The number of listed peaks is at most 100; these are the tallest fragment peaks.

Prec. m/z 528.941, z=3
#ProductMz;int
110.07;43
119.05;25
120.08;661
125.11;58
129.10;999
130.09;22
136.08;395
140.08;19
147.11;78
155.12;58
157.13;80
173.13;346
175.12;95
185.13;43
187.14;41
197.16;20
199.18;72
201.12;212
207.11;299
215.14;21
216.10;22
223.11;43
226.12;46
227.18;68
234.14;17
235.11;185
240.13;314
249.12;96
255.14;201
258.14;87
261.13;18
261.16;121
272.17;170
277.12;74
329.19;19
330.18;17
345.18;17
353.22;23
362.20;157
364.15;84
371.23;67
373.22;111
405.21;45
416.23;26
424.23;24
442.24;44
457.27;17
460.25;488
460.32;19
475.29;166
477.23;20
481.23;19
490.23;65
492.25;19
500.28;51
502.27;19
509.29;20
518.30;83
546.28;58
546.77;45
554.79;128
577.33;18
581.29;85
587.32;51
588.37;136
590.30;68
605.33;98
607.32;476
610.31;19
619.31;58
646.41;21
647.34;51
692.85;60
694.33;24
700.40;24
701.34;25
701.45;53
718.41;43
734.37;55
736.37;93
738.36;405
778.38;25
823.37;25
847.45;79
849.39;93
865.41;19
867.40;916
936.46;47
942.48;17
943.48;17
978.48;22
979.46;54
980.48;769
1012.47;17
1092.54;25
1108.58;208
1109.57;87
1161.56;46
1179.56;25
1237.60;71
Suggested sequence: LSFEKIEMFSTPR [99%]
Modified residues: none
Formula: C72H113N17O21S
Theoretical neutral mass: 1583.8018 Da
Explained intensity: 66%
Bond coverage: 12 of 12
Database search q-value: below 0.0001
Observed mass: 1583.801 Da
Residues whose order the peaks leave open: none
Ions assigned: 120.08 is F immonium | 173.13 is a2 | 175.12 is y1 | 201.12 is b2 | 207.11 is internal SF-CO | 235.11 is internal SF | 240.13 is internal EK-H2O | 249.12 is internal FE-CO | 255.14 is y2-NH3 | 258.14 is internal EK | 272.17 is y2 | 277.12 is internal FE | 330.18 is b3-H2O | 364.15 is internal SFE | 371.23 is internal EKI | 373.22 is y3 | 405.21 is internal FEK | 424.23 is b7++ | 442.24 is y4-H2O | 460.25 is y4 | 477.23 is b4 | 492.25 is internal SFEK | 502.27 is internal KIEM | 518.30 is internal FEKI | 546.28 is y9-NH3++ | 554.79 is y9++ | 577.33 is a5 | 587.32 is b5-H2O | 590.30 is y5-NH3 | 605.33 is b5 | 607.32 is y5 | 610.31 is y10-H2O++ | 619.31 is y10++ | 692.85 is y11++ | 700.40 is b6-H2O | 718.41 is b6 | 736.37 is y12++ | 738.36 is y6 | 847.45 is b7 | 849.39 is y7-H2O | 867.40 is y7 | 978.48 is b8 | 980.48 is y8 | 1108.58 is y9
Probable co-eluting peptide: KYTHYNTALSYALLLTNK (4+, m/z 529.29): 147.11 is y1 | 261.16 is y2 | 362.20 is y3 | 475.29 is y4 | 588.37 is y5 | 701.45 is y6 | 979.46 is b8 | 1092.54 is b9

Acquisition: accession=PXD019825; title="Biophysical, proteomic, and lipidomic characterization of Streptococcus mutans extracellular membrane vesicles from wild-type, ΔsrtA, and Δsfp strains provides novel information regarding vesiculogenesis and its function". The sample under study is from Streptococcus mutans serotype C. Experimental condition: material: cytoplasmic membrane; medium: Terleckyj defined medium; genotype: srtA deletion. Protease used: trypsin. Instrument: Q Exactive HF.